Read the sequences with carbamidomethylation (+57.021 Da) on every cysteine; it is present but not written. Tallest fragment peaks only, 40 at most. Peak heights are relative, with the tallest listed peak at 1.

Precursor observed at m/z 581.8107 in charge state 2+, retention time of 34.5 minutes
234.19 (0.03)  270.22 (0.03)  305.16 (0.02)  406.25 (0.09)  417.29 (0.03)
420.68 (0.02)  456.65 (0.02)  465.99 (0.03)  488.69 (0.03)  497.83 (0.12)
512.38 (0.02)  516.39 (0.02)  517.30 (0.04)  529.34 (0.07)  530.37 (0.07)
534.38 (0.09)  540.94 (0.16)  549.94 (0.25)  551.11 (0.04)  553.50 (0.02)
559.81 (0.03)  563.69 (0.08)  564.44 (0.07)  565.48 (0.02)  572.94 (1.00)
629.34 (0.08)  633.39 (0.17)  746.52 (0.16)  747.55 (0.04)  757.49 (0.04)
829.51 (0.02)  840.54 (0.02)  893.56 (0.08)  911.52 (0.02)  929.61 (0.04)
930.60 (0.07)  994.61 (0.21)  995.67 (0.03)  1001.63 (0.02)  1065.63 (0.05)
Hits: {"PATM(+15.99)LVQTASK": "99%"}
Mods: oxidation on M4 | Formula: C49H87N13O17S | Backbone bonds with an ion: 9 of 10 | Observed mass: 1161.607 Da | Stretches of unproven order: S10-K11
Peak annotations:
- 572.94: precursor-H2O^2
- 994.61: y9
- 633.39: y6
- 746.52: y7
- 497.83: y9^2
- 406.25: y4
- 534.38: y5
- 893.56: y8
- 629.34: b6
- 530.37: b5
- 1065.63: y10
- 517.30: y5-NH3
- 757.49: b7
- 929.61: b9
- 747.55: y7 isotope
- 995.67: y9 isotope
- 417.29: b4
- 234.19: y2
- 270.22: b3
- 512.38: b5-H2O
- 516.39: y5-H2O
- 911.52: b9-H2O
- 305.16: y3
- 840.54: b8-H2O

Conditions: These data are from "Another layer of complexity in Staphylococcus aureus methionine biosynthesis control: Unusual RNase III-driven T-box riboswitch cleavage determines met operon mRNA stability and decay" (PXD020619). Biological source: Staphylococcus aureus subsp. aureus str. Newman. Protease used: trypsin. The fragmentation method was CID. Fragments were measured at unit resolution, so match them within 0.5 m/z.